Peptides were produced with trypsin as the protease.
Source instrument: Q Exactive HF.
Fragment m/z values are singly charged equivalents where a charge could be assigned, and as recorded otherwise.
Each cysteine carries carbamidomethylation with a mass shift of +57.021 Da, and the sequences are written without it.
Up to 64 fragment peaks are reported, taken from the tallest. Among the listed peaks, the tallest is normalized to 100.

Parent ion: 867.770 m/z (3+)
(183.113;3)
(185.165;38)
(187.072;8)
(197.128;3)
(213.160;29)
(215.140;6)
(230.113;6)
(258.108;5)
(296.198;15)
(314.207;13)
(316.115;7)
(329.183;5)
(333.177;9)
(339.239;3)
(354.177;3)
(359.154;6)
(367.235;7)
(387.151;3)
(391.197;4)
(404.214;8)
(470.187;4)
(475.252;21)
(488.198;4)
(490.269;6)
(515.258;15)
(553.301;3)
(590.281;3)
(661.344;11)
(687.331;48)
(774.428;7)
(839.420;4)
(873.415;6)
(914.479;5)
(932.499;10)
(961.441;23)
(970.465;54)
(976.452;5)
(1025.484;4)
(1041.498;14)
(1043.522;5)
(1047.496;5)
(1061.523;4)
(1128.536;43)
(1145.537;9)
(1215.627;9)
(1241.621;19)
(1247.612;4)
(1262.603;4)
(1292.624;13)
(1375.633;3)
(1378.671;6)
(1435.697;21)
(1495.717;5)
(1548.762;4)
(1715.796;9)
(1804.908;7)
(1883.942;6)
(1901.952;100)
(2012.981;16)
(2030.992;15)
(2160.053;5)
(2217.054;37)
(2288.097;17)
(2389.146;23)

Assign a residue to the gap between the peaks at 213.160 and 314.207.
The distance between the peaks is 101.047, which fits the residue mass of threonine (T), 101.048.

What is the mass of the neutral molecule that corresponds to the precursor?
Evaluating 3 × (m/z − 1.00728) gives 2600.288 Da.

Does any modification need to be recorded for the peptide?
Negative.

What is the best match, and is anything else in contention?
VLTAGEEPAGGALGHISAPWPDAAGEK (confident)

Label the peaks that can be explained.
{"333.177": "y3", "404.214": "y4", "475.252": "y5", "590.281": "y6", "687.331": "y7", "873.415": "y8", "970.465": "y9", "1041.498": "y10", "1128.536": "y11", "1241.621": "y12", "1378.671": "y13", "1435.697": "y14", "1804.908": "y19", "1901.952": "y20", "2030.992": "y21", "2160.053": "y22", "2217.054": "y23", "2288.097": "y24", "2389.146": "y25", "213.160": "b2", "314.207": "b3", "1883.942": "y20-H2O", "2012.981": "y21-H2O", "296.198": "b3-H2O", "367.235": "b4-H2O", "553.301": "b6-H2O", "185.165": "a2", "187.072": "internal GE", "197.128": "internal LT-H2O", "215.140": "internal LT", "230.113": "internal TAG", "258.108": "internal AGE", "316.115": "internal GEE", "354.177": "internal PAGGA", "359.154": "internal TAGE", "387.151": "internal AGEE"}